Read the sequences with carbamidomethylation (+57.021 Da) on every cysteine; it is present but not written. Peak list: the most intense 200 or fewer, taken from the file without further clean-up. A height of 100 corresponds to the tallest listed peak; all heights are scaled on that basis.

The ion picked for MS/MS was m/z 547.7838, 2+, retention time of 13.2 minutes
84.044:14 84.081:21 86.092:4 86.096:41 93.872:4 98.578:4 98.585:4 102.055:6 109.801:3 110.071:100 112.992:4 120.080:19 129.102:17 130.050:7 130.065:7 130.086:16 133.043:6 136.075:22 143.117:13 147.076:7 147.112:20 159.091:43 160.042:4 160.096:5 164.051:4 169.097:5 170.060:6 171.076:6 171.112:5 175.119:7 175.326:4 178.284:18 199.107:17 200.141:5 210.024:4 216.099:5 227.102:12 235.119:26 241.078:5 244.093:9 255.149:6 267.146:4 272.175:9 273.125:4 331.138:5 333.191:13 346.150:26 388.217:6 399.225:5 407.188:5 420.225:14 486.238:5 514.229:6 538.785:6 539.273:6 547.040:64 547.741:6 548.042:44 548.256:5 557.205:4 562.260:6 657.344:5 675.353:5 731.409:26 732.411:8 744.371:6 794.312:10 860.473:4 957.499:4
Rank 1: HPEPTISWK, probability 99%
Modified residues: none | Formula: C51H75N13O14 | Calculated mass: 1093.5556 Da | Mass error: -2.4 ppm | Measured neutral mass: 1093.553 Da | Order taken from the database: P4-T5
Ion assignments: [(84.044, "imm E-H2O"), (84.081, "imm K-NH3"), (86.096, "imm L/I"), (102.055, "imm E"), (110.071, "imm H"), (129.102, "y1-H2O"), (130.086, "y1-NH3"), (147.112, "y1"), (159.091, "imm W"), (160.096, "imm W iso1"), (171.112, "internal-PT-CO"), (199.107, "internal-PT"), (227.102, "internal-PE"), (235.119, "b2"), (333.191, "y2"), (346.150, "b3-H2O"), (399.225, "internal-PTIS"), (420.225, "y3"), (538.785, "precursor-H2O++"), (539.273, "precursor-NH3++"), (562.260, "b5"), (675.353, "b6"), (731.409, "y6"), (732.411, "y6 iso1"), (744.371, "b7-H2O"), (957.499, "y8")]

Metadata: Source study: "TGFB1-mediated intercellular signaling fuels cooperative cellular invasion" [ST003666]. Source species: Homo sapiens. Experimental condition: material: conditioned medium; strain: follower subpopulation. Protein cleavage by trypsin. The instrument was Thermo Orbitrap Fusion Lumos Tribrid, and the fragmentation method was HCD.